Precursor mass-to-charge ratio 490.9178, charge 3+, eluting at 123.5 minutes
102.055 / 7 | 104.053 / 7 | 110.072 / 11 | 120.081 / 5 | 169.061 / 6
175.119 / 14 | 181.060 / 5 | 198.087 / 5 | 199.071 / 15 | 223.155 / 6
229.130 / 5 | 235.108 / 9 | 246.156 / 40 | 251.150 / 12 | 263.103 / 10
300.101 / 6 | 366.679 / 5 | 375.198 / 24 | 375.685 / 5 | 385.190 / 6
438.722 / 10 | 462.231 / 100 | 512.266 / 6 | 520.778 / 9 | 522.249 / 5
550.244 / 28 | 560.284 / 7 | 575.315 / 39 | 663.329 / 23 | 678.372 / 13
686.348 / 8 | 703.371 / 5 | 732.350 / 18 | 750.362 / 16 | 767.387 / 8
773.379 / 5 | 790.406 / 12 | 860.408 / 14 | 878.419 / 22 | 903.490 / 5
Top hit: EGMIHISQLSEAR
Assignment confidence: very high, 99%
Mods: none | Intensity explained: 76% | Stretches of unproven order: E1-I4
Ions assigned:
a1: 102.06
Imm-M: 104.05
Imm-H: 110.07
b2-H2O: 169.06
y1: 175.12
IH-CO internal: 223.16
y2-NH3: 229.13
y2: 246.16
IH internal: 251.15
b3-H2O: 300.10
y3: 375.20
b7-H2O 2+: 375.69
y4: 462.23
y9-NH3 2+: 512.27
y9 2+: 520.78
b5-H2O: 550.24
y5: 575.32
b6-H2O: 663.33
y6-NH3: 686.35
y6: 703.37
b7-H2O: 750.36
y7-NH3: 773.38
y7: 790.41
b8-H2O: 878.42
y8: 903.49

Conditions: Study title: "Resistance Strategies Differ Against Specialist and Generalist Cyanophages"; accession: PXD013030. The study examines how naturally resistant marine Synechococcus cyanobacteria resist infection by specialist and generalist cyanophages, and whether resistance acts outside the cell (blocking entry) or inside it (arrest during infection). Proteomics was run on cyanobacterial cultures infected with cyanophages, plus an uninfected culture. Sample details: organism: Synechococcus; treatment: cyanophage infection. Enzyme used for proteolysis: trypsin. The instrument in this experiment was Q Exactive; ions were fragmented by HCD.